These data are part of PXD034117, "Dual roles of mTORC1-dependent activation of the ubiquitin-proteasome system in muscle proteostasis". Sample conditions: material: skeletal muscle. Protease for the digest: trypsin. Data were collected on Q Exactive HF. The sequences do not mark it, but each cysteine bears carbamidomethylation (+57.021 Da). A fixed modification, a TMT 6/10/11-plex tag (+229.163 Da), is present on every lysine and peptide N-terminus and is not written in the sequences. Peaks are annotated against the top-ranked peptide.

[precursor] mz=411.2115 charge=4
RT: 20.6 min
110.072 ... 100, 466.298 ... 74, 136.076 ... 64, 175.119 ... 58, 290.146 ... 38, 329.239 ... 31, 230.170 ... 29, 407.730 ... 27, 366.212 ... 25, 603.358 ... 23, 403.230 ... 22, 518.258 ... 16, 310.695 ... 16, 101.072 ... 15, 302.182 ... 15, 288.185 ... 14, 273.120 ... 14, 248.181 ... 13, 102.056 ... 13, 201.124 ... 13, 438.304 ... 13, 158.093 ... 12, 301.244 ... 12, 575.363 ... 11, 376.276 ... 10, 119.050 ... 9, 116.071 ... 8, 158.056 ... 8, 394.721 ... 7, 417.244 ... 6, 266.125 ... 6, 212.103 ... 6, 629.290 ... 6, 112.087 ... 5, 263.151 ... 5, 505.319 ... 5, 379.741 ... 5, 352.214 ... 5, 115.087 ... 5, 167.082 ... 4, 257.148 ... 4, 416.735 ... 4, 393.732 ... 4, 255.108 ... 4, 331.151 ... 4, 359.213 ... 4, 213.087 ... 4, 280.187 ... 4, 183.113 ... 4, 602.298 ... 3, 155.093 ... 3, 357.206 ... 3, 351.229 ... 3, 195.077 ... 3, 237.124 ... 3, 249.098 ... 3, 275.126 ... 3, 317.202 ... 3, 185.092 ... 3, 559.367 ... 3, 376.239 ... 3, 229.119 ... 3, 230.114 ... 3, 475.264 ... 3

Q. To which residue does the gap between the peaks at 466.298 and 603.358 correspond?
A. The difference is 137.060, which corresponds to histidine (H), residue mass 137.059.

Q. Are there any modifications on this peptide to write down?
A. No, nothing to report.

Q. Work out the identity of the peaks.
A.
m/z 110.072: Imm-H
m/z 466.298: b2
m/z 136.076: Imm-Y
m/z 175.119: y1
m/z 290.146: y2
m/z 329.239: b1
m/z 230.170: intact tag
m/z 407.730: b5-H2O²⁺
m/z 366.212: b4²⁺
m/z 603.358: b3
m/z 403.230: y3
m/z 518.258: y4
m/z 101.072: Imm-Q
m/z 302.182: b3²⁺
m/z 273.120: y2-NH3
m/z 102.056: Imm-E
m/z 201.124: internal-DI-CO
m/z 438.304: a2
m/z 158.093: y1-NH3
m/z 301.244: a1
m/z 575.363: a3
m/z 266.125: internal-HQ
m/z 212.103: internal-QT-H2O
m/z 629.290: y5-H2O
m/z 112.087: Imm-R-NH3
m/z 416.735: b5²⁺
m/z 357.206: b4-H2O²⁺
m/z 275.126: internal-HH
m/z 229.119: internal-DI
m/z 230.114: internal-QT

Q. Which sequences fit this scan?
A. VHHQTYEDIDR - confident, 99%

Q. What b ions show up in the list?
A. b1, b2, b3, b4 and b5.

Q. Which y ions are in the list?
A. y1, y2, y3 and y4.

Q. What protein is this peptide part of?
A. Small ribosomal subunit protein mS22 (Mrps22, Q9CXW2), residues 244 to 254.